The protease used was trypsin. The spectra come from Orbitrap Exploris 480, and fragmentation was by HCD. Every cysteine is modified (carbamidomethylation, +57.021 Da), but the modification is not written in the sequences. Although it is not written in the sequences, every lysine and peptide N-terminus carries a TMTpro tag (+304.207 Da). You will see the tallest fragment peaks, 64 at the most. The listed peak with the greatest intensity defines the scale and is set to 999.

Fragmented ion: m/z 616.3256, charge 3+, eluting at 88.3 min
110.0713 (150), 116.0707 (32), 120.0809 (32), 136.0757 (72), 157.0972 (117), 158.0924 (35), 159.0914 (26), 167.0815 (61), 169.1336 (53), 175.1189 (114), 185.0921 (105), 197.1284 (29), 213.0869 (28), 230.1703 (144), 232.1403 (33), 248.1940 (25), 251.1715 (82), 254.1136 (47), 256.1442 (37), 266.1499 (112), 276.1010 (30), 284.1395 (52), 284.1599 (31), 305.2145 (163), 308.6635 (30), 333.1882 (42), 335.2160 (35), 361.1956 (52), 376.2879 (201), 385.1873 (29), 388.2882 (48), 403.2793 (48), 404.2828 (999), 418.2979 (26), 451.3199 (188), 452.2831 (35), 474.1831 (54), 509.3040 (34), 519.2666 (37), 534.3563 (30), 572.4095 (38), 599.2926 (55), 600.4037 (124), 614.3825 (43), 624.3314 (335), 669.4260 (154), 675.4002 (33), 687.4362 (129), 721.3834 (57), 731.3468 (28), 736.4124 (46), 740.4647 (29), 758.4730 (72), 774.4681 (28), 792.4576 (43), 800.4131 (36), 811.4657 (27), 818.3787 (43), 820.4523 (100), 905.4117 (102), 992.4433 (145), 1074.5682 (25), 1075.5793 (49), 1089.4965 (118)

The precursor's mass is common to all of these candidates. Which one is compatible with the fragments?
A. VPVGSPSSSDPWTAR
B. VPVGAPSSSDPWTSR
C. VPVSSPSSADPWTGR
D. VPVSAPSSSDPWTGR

Answer: D, VPVSAPSSSDPWTGR. Match counts for b and y ions: 3 for A, 3 for B, 10 for C and 14 for D.

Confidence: confident, 99%
Fragment annotation: int PS-CO = 157.0972, y1-NH3 = 158.0924, imm W = 159.0914, int PS-H2O = 167.0815, int PV-CO = 169.1336, y1 = 175.1189, int PS = 185.0921, int PV = 197.1284, int DP = 213.0869, y2 = 232.1403, int PW-CO = 256.1442, int PVS-H2O = 266.1499, int PW = 284.1395, int PVS = 284.1599, tag ion = 305.2145, y5++ = 308.6635, y3 = 333.1882, a1 = 376.2879, int PWT = 385.1873, b1 = 404.2828, int PSSSD = 474.1831, y4 = 519.2666, a3 = 572.4095, y5-NH3 = 599.2926, b3 = 600.4037, b4-H2O = 669.4260, b4 = 687.4362, y6 = 731.3468, b5-H2O = 740.4647, b5 = 758.4730, y7 = 818.3787, y8 = 905.4117, y9 = 992.4433, y10 = 1089.4965